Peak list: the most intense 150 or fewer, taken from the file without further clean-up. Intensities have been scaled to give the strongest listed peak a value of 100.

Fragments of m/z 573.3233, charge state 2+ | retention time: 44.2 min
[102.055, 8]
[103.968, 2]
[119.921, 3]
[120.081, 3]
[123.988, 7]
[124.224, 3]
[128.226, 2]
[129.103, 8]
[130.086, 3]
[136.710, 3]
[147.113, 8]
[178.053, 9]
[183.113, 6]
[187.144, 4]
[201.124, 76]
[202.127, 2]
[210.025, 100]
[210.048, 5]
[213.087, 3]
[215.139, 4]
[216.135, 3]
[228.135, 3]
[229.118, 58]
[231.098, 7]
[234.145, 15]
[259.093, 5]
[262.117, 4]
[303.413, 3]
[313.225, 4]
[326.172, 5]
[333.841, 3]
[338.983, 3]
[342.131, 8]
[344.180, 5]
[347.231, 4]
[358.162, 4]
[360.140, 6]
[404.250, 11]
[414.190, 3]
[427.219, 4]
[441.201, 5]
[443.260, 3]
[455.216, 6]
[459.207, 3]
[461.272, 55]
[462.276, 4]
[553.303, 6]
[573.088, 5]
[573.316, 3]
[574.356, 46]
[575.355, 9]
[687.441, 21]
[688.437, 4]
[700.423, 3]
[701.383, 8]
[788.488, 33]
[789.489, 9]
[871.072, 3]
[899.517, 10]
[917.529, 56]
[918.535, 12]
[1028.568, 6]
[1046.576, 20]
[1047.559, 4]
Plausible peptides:
- VEETLIGGLSK | 99%
Modifications: none
Formula: C50H88N12O18
Precursor error: -1.7 ppm
Matched intensity: 65%
Backbone bonds with an ion: 9 of 10
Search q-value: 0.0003
Stretches of unproven order: none
Ion assignments: 147.113 [y1], 234.145 [y2], 347.231 [y3], 404.250 [y4], 461.272 [y5], 687.441 [y7], 788.488 [y8], 917.529 [y9], 1046.576 [y10], 229.118 [b2], 358.162 [b3], 459.207 [b4], 129.103 [y1-18], 130.086 [y1-17], 216.135 [y2-18], 443.260 [y5-18], 899.517 [y9-18], 1028.568 [y10-18], 441.201 [b4-18], 201.124 [a2], 187.144 [internal-TL-28], 213.087 [internal-ET-18], 215.139 [internal-TL], 228.135 [internal-IGG], 231.098 [internal-ET], 259.093 [internal-EE], 326.172 [internal-ETL-18], 342.131 [internal-EET-18], 344.180 [internal-ETL], 360.140 [internal-EET], 102.055 [imm E], 202.127 [a2 iso1], 462.276 [y5 iso1], 789.489 [y8 iso1], 918.535 [y9 iso1]

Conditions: Digestion was done with trypsin. These are HCD spectra acquired on Q Exactive.